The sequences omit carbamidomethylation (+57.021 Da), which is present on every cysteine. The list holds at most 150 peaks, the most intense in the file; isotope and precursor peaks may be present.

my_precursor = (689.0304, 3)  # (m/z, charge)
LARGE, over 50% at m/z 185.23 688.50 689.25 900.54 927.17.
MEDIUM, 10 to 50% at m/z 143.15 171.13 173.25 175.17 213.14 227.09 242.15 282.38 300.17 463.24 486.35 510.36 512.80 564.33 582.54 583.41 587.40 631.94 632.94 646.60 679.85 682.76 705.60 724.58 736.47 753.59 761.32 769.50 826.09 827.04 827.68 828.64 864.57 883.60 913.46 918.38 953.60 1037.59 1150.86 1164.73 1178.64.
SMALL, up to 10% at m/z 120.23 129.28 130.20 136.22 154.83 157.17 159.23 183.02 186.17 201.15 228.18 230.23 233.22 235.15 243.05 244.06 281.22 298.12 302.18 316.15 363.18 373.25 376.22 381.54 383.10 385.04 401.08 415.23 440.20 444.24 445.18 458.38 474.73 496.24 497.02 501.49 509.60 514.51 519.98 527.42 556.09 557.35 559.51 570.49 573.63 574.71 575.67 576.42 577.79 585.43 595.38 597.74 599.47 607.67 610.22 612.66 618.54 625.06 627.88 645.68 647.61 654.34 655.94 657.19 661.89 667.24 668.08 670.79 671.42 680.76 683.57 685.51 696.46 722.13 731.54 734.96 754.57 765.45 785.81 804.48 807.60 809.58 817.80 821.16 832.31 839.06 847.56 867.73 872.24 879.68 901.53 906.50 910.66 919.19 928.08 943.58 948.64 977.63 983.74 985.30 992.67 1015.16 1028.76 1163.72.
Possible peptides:
1) VLSLDQSTALHPSELPMAR (almost certain, 99%)
PTMs: none | Chemical formula: C89H149N25O29S | Precursor mass error: +1.0 ppm | Intensity explained: 27% | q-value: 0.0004 | Measured neutral mass: 2064.069 Da
Fragment annotation: 175.17 y(1), 587.40 y(5), 900.54 y(8), 1037.59 y(9), 1150.86 y(10), 661.89 y(12)++, 705.60 y(13)++, 769.50 y(14)++, 827.04 y(15)++, 927.17 y(17)++, 213.14 b(2), 300.17 b(3), 1028.76 b(10), 631.94 b(12)++, 910.66 b(17)++, 185.23 a(2), 510.36 b(5)-H2O or y(9)-H2O++, 901.53 y(8) isotope

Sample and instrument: The sample material stems from Methylorubrum extorquens PA1. The sample: strain: PA1; material: bacterial cells. The enzyme used for digestion was trypsin. Fragment spectra were generated by HCD and measured on Orbitrap Fusion. Fragment tolerance: 0.5 m/z.